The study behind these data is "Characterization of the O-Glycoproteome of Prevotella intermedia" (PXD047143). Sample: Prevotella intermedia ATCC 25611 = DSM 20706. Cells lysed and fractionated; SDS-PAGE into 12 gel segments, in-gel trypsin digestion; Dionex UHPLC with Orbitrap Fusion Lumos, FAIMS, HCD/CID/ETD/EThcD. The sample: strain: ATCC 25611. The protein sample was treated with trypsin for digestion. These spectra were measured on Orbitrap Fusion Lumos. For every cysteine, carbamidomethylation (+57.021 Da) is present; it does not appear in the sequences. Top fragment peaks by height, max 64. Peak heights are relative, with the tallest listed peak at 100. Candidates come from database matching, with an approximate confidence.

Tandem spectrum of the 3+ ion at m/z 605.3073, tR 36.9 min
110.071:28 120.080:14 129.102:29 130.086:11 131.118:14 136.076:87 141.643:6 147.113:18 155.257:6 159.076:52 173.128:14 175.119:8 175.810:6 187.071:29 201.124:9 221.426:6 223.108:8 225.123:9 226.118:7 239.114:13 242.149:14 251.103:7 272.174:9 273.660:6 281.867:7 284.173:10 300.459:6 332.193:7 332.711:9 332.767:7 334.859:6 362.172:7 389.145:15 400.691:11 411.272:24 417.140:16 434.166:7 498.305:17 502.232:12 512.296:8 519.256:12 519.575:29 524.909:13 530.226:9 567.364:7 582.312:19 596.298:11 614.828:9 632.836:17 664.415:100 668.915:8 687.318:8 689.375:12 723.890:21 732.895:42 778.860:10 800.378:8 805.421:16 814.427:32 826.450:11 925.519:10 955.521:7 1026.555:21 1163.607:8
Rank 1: DAYSITHTVDNVLTHK (confidence 0.99)
Modified residues: none
Elemental formula: C79H124N22O27
Calculated mass: 1812.9006 Da
Precursor error: -0.3 ppm
Order not shown by the fragments: D1-A2, D10-V12, L13-T14
Marked peaks:
  147.113 y1
  284.173 y2
  498.305 y4
  826.450 y7
  925.519 y8
  1026.555 y9
  1163.607 y10
  582.312 y10(2+)
  632.836 y11(2+)
  689.375 y12(2+)
  732.895 y13(2+)
  814.427 y14(2+)
  187.071 b2
  129.102 y1-H2O
  130.086 y1-NH3
  723.890 y13-H2O(2+)
  805.421 y14-H2O(2+)
  159.076 a2
  173.128 internal-SI-CO
  201.124 internal-SI
  223.108 internal-YS-CO
  239.114 internal-TH
  251.103 internal-YS
  110.071 imm H
  136.076 imm Y